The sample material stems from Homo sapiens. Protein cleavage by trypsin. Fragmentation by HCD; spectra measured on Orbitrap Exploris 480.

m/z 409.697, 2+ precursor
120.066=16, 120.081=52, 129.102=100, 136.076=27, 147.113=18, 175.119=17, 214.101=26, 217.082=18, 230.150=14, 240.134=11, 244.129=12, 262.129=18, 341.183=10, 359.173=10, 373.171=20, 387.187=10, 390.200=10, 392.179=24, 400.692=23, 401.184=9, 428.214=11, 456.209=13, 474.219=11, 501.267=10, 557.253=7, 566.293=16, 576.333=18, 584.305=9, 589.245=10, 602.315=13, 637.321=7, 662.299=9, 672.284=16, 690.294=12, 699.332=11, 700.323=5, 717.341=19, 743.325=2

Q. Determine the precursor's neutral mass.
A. 817.379 Da, where the mass equals 2 times (m/z − 1.00728).

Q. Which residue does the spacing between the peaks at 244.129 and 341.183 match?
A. The two peaks differ by 97.054; this matches proline (P), residue mass 97.053.

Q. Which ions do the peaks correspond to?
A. y1-H2O (129.102), y1 (147.113), b2 (244.129), b3 (341.183), y3-H2O (373.171), precursor-H2O++ (400.692), precursor-NH3++ (401.184), b4 (428.214), b5 (557.253), b6 (672.284), y6 (690.294)

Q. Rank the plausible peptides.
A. KDPSEDK (99%)

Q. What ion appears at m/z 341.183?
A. m/z 341.183 is identified as b3, representing the first 3 residues (KDP), charge 1+.

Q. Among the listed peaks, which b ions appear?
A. b2, b3, b4, b5 and b6.